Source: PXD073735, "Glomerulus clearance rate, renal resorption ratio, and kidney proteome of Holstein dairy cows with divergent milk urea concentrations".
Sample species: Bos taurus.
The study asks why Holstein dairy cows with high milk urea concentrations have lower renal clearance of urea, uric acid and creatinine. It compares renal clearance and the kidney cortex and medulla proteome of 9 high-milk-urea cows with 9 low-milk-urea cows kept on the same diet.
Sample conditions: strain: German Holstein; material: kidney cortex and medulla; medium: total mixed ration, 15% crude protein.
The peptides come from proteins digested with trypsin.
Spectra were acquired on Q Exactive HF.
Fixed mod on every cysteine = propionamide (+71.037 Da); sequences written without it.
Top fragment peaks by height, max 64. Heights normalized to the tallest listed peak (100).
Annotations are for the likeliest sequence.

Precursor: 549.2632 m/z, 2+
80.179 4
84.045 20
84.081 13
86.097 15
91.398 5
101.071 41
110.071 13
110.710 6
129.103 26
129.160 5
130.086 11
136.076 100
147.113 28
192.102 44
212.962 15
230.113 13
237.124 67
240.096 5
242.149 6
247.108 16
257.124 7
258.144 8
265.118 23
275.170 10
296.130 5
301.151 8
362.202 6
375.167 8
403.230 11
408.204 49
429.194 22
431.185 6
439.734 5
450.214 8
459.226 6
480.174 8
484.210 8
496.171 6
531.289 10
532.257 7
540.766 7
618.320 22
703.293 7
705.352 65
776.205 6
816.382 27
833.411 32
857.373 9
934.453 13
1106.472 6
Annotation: imm Q-NH3 84.045, imm K-NH3 84.081, imm Q 101.071, y1-H2O 129.103, y1-NH3 130.086, imm Y 136.076, y1 147.113, TQ internal 230.113, a2 237.124, b2-H2O 247.108, QQ internal 257.124, y2-NH3 258.144, b2 265.118, y2 275.170, y5-NH3^2 301.151, b3-H2O 375.167, y3 403.230, y7-H2O^2 408.204, QSSQ internal 431.185, y4 531.289, y5 618.320, y6 705.352, y7-NH3 816.382, y7 833.411, y8 934.453
Candidate: YTQSSQQQK (very high)
Modifications: none | Calculated mass: 1096.5149 Da | Error: -2.8 ppm | Share of listed intensity explained: 73% | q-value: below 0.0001 | Source protein: Estradiol 17-beta-dehydrogenase 11 (HSD17B11, Q2KIS5) | Residues: 7-15 | Taxon: Bos taurus | Precursor neutral mass: 1096.512 Da | Order not fixed by the main ion series: none